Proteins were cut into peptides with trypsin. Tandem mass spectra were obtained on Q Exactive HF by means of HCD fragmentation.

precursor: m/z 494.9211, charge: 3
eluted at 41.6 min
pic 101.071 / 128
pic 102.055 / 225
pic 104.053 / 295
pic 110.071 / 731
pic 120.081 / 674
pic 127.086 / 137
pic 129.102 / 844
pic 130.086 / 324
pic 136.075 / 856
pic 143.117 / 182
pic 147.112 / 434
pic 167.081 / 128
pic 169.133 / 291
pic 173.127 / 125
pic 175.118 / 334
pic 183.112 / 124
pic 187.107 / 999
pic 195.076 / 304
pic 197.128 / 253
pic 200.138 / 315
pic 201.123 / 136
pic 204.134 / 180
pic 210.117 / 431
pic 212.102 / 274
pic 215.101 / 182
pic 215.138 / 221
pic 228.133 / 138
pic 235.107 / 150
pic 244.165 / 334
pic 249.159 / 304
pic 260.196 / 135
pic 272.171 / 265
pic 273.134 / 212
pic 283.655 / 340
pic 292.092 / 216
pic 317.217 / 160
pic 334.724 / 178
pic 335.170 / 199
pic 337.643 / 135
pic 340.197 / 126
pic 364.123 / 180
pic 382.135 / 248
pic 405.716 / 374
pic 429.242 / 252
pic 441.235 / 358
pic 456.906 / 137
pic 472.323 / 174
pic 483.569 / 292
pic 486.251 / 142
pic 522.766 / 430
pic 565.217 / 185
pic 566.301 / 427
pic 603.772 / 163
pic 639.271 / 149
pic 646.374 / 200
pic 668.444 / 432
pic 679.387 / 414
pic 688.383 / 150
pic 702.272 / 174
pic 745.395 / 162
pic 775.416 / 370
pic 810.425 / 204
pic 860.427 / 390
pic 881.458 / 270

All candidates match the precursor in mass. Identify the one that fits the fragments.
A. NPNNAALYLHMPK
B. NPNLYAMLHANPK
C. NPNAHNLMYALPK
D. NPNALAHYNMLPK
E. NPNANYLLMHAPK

Which one? B, NPNLYAMLHANPK. Matching b and y ions: 3 for A, 13 for B, 3 for C, 3 for D and 3 for E.

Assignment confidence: 99%
Fragment annotation:
147.11 → y1
244.17 → y2
429.24 → y4
566.30 → y5
283.66 → y5(2+)
679.39 → y6
340.20 → y6(2+)
810.43 → y7
405.72 → y7(2+)
881.46 → y8
441.24 → y8(2+)
522.77 → y9(2+)
456.91 → y12(3+)
212.10 → b2
129.10 → y1-H2O
130.09 → y1-NH3
195.08 → b2-NH3
104.05 → imm. M
110.07 → imm. H
136.08 → imm. Y